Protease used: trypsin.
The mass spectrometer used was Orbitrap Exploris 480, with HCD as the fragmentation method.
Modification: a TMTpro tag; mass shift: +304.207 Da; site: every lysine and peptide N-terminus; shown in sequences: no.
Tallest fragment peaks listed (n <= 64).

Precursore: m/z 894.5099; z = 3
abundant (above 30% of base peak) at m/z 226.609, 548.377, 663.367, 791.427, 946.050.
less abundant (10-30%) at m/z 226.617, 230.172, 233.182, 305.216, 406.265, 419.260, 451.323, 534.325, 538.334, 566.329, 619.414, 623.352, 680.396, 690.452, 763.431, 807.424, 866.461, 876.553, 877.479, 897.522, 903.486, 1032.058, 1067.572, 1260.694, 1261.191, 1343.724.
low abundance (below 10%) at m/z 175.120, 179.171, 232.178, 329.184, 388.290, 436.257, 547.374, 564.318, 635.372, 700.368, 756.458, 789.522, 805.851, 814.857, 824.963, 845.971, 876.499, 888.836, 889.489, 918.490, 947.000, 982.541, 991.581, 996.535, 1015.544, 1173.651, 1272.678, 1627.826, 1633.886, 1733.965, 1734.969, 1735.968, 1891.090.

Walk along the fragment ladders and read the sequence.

The 3+ precursor ion, m/z 894.5099, has neutral mass 2680.508 Da.

The y ions, taken from the C-terminus, build up from water plus a proton (19.018):
y1 451.323: +432.305 = K(+304.21)
y2 548.377: +97.054 = P
y3 619.414: +71.037 = A
y4 690.452: +71.038 = A
y5 789.522: +99.070 = V
y6 876.553: +87.031 = S
y7 991.581: +115.028 = D
y? 1891.090: +899.509 = a gap, not read here
Difference between MH+ and the last y ion: 790.43 = a gap, not read here

b series, reading in from the N-terminus, initial value a proton (1.007):
b1 406.265: +405.258 = T with the terminal +304.21
b2 534.325: +128.060 = Q
b3 663.367: +129.042 = E
b4 791.427: +128.060 = Q

Combined: TQEQ<gap 899.509>DSVAAPK. These steps give only the mass of each gap.

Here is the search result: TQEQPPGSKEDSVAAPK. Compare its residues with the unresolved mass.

The gap of 899.509 is PPGSK(+304.21)E, calculated 899.504.
Calculated mass 2680.485 Da; observed 2680.508 Da.

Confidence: 99%
Fragment assignments: y2 at 548.377; b4 at 791.427; y13++ at 946.050; b3 at 663.367; y3 at 619.414; b1 at 406.265; y4 at 690.452; y1 at 451.323; b2 at 534.325; b11++ at 903.486; cleaved tag at 305.216; y6 at 876.553; a4 at 763.431; y12++ at 897.522; b15++ at 1067.572; b14++ at 1032.058; y13 at 1891.090; prec-NH3+++ at 888.836; a3 at 635.372; b10++ at 845.971; b13++ at 996.535; y7 at 991.581; b12++ at 947.000; SVAA internal at 329.184; PGSKED internal at 918.490; y5 at 789.522